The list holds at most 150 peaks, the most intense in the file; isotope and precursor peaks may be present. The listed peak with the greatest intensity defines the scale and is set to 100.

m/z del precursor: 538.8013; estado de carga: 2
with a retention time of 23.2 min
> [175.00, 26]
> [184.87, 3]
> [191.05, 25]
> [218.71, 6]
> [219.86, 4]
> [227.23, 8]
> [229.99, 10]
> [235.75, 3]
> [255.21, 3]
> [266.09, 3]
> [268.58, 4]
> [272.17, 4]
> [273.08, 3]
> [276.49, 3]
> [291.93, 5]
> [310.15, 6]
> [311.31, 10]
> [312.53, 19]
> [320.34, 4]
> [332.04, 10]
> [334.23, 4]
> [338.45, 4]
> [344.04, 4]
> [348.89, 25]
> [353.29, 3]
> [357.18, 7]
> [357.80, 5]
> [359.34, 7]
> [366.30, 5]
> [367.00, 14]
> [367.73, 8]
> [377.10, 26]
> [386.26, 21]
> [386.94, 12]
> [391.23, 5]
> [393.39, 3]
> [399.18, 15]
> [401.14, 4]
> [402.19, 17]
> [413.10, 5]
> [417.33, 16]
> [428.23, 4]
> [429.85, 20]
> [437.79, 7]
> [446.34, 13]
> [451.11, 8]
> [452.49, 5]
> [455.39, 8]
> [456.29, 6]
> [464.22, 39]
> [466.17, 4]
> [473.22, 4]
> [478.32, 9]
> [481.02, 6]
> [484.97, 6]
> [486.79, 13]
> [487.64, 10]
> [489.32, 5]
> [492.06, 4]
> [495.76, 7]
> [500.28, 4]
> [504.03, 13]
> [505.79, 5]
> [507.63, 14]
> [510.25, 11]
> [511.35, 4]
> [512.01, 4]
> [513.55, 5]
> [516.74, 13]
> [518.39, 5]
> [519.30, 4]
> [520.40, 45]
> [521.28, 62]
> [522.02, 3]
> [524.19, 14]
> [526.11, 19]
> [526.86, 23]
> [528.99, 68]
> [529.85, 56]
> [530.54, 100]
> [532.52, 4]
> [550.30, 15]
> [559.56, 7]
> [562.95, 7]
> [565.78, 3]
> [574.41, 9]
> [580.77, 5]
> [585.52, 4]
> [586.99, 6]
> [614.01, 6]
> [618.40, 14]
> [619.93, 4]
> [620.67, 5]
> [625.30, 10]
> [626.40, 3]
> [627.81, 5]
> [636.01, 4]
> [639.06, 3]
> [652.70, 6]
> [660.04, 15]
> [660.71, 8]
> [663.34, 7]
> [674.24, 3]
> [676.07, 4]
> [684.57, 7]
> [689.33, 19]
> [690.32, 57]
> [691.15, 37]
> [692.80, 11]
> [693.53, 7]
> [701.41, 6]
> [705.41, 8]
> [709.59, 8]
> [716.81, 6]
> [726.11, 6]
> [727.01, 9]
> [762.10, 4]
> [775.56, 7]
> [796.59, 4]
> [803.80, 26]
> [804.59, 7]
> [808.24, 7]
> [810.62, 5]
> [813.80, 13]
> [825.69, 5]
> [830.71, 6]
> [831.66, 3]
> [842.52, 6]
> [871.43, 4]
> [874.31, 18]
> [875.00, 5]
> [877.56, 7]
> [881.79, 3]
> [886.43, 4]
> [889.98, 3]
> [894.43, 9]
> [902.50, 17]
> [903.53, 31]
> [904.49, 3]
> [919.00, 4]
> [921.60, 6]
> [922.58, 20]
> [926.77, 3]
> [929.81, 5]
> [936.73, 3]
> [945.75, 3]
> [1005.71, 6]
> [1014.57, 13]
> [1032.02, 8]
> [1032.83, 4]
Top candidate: MAPNIYLVR
P(correct): 95%
Chemical formula: C49H81N13O12S; Calculated mass: 1075.5848 Da; Precursor error: +3.0 ppm; Share of listed intensity explained: 16%; Cleavages seen: 5 of 8; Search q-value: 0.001; Residues whose order the peaks leave open: M1-A2, P3-N4, L7-V8
Identified fragments:
| m/z | ion |
|---|---|
| 550.30 | y4 |
| 663.34 | y5 |
| 874.31 | y7 |
| 690.32 | b6 |
| 902.50 | b8 |
| 510.25 | b5-NH3 |
| 272.17 | a3 |
| 175.00 | y1 or a2 |
| 530.54 | parent-NH3 2+ |
| 511.35 | b5-NH3 M+1 |

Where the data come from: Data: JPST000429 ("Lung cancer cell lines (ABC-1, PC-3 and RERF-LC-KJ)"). Sample origin: Homo sapiens. Sample details: strain: RERF-LC-KJ; material: cells; health: lung adenocarcinoma. The sample was digested using trypsin. The instrument was LTQ Orbitrap, and the fragmentation method was CID. Expect fragment mass errors of up to 0.5 m/z.